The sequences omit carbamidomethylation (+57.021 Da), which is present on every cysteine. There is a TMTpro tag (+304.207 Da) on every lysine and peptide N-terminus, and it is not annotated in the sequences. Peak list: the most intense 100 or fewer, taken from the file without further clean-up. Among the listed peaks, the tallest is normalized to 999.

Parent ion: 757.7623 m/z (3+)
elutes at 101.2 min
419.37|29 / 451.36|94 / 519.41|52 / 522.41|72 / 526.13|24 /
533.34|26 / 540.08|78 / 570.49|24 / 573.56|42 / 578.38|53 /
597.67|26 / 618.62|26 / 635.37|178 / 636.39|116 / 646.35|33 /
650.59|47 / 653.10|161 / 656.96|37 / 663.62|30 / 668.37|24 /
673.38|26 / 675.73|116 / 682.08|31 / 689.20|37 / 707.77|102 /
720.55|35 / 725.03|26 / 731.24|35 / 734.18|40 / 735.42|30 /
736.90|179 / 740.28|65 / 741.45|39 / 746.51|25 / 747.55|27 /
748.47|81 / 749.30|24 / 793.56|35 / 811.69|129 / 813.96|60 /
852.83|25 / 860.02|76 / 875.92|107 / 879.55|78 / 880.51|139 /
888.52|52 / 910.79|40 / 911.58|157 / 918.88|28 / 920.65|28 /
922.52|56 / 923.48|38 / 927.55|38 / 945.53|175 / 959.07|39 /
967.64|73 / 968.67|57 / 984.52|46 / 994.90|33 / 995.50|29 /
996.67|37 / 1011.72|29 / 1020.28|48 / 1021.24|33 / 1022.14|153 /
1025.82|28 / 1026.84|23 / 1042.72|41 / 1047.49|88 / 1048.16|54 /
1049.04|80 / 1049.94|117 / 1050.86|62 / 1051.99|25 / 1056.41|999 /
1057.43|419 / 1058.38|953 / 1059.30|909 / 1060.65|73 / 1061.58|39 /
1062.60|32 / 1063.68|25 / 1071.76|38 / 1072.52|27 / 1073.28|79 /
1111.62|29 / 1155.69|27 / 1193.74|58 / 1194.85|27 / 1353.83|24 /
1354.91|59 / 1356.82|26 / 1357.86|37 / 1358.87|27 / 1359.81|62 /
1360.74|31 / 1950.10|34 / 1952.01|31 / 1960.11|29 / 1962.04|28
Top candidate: NNLFERPEGFLQAK
Conf.: probable
Modifications: only the fixed ones; Elemental formula: C91[13C]14H165N23[15N]4O28; Precursor mass error: -0.8 ppm; Matched intensity: 14%; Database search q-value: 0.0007; Residues whose order the peaks leave open: P7-E8, G9-L11
Peak identities:
419.37  b1
451.36  y1
522.41  y2
533.34  b2
646.35  b3
650.59  y3
653.10  b8(2+)
675.73  y9(2+)
793.56  b4
811.69  b11(2+)
875.92  b12(2+)
922.52  b5
923.48  b5 13C
967.64  y6
968.67  y6 13C
1060.65  b6-H2O
1193.74  y8
1194.85  y8 13C

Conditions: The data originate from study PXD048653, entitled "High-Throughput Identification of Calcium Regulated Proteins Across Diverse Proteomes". This sample is of Homo sapiens origin. Proteome integral solubility alteration (PISA) thermal stability assays were used to find proteins whose thermostability changes with calcium, across human cell lysate, yeast lysate and mouse mitochondria. In these runs, HEK293T lysates treated with EGTA, calcium, magnesium or calcium plus magnesium were heated over a 42-62 °C gradient, and the soluble fractions were TMTpro-multiplexed and fractionated. Sample conditions: strain: HEK293T; material: cell lysate, soluble fraction after heating; treatment: thermal gradient 42-62 °C (PISA); fraction: 2. The peptides come from proteins digested with trypsin. Data were collected with CID fragmentation on Orbitrap Eclipse. Fragment m/z values are accurate only to about 0.5.